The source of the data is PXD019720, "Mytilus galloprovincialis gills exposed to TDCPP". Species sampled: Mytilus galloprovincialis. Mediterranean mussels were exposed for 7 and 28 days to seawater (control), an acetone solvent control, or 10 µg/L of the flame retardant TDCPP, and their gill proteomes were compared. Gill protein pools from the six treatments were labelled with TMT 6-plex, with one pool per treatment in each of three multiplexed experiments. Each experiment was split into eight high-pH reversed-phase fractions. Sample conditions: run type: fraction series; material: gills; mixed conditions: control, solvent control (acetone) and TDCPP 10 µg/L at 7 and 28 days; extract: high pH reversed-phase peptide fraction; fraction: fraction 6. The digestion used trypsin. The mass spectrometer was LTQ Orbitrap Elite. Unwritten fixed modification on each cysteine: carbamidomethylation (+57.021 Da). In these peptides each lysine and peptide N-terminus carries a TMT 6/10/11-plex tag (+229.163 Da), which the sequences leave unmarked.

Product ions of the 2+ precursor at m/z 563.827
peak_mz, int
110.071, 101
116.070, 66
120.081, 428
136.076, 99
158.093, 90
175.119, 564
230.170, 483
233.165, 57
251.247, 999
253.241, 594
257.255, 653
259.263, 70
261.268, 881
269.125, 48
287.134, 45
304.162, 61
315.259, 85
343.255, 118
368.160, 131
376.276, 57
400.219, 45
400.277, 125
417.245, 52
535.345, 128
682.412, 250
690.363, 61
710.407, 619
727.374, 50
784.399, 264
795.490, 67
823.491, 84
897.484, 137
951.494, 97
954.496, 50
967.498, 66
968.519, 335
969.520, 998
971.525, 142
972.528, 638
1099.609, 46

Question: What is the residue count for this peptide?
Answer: Length: 7 residues.

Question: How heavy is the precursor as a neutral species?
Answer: From (m/z − 1.00728) × 2 we get 1125.639 Da.

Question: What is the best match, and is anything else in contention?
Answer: LGYFIER - near certain, 98%

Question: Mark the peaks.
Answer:
  120.081 imm. F
  136.076 imm. Y
  158.093 y1-NH3
  175.119 y1
  230.170 intact tag
  287.134 y2-NH3
  304.162 y2
  315.259 a1
  343.255 b1
  368.160 int(GYF)
  400.219 y3-NH3
  400.277 b2
  417.245 y3
  535.345 a3
  682.412 a4
  710.407 b4
  727.374 y5
  784.399 y6
  823.491 b5

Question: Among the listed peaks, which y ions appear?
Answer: y1, y2, y3, y5 and y6.